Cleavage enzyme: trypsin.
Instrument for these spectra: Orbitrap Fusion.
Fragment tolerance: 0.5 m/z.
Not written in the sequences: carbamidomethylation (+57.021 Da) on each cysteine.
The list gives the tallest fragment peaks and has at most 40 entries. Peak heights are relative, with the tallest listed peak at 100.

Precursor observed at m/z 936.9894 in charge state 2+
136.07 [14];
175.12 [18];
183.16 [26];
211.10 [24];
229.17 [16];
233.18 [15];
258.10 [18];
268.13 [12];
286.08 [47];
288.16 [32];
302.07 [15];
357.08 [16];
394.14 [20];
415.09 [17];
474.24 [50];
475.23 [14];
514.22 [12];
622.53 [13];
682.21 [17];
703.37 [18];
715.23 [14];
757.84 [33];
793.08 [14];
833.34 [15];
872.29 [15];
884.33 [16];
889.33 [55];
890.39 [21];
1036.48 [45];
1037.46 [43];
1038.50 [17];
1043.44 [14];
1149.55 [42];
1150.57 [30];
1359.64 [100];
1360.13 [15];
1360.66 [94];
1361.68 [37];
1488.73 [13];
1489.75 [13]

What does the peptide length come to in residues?
Peptide length = 17 residues.

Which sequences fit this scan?
DGIVEPIIFSVNDGELR
Match probability: 99%

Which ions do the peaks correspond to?
mz,ion
175.12,y1
258.10,a3
268.13,b3-H2O
286.08,b3
288.16,y2
357.08,a4
474.24,y4
475.23,y4+i
514.22,b5
703.37,y6
872.29,y8-NH3
889.33,y8
890.39,y8+i
1036.48,y9
1149.55,y10
1150.57,y10+i
1359.64,y12
1488.73,y13
1489.75,y13+i

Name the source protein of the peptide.
Glycosyl transferase, group 1 (Tery_1360, Q116A2), residues 1635 to 1651.

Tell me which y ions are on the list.
y1, y2, y4, y6, y8, y9, y10, y12 and y13.

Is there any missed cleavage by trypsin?
There are none.